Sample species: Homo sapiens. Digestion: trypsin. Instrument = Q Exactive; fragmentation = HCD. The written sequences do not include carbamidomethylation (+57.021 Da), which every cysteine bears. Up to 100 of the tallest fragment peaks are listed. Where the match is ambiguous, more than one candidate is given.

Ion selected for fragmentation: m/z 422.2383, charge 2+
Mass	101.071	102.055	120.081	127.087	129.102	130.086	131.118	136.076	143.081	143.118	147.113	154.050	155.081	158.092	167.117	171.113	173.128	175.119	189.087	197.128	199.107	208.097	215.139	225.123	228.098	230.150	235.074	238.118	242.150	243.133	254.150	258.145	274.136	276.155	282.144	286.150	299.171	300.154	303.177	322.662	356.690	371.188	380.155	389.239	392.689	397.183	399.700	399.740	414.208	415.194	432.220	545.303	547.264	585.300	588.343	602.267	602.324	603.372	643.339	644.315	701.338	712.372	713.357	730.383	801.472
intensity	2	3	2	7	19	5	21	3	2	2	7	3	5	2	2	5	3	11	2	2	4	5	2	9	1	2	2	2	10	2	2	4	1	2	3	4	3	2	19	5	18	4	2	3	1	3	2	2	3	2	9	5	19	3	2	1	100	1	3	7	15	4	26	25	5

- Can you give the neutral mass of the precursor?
  Mass (neutral) 842.462 Da, computed as (m/z − 1.00728) × 2.

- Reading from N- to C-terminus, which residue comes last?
  Arginine (R)

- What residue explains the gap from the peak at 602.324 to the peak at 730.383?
  Taking the difference yields 128.059, in agreement with glutamine (Q), residue mass 128.059.

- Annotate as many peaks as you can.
  175.119 = y1, 303.177 = y2, 432.220 = y3, 545.303 = y4, 602.324 = y5, 730.383 = y6, 242.150 = b2, 299.171 = b3, 158.092 = y1-NH3, 286.150 = y2-NH3, 414.208 = y3-H2O, 415.194 = y3-NH3, 585.300 = y5-NH3, 712.372 = y6-H2O, 713.357 = y6-NH3, 356.690 = y6-H2O^2, 225.123 = b2-NH3, 282.144 = b3-NH3, 143.118 = internal GL-CO, 171.113 = internal GL, 215.139 = internal LE-CO, 243.133 = internal LE, 300.154 = internal GLE, 101.071 = imm. Q, 102.055 = imm. E

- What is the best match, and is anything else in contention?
    IQGLEQR	firm

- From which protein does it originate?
  Paxillin (PXN, P49023), residues 278 to 284.

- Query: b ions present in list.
  b2 and b3.

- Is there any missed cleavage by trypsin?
  Missed sites: 0.

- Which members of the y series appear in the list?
  y1, y2, y3, y4, y5 and y6.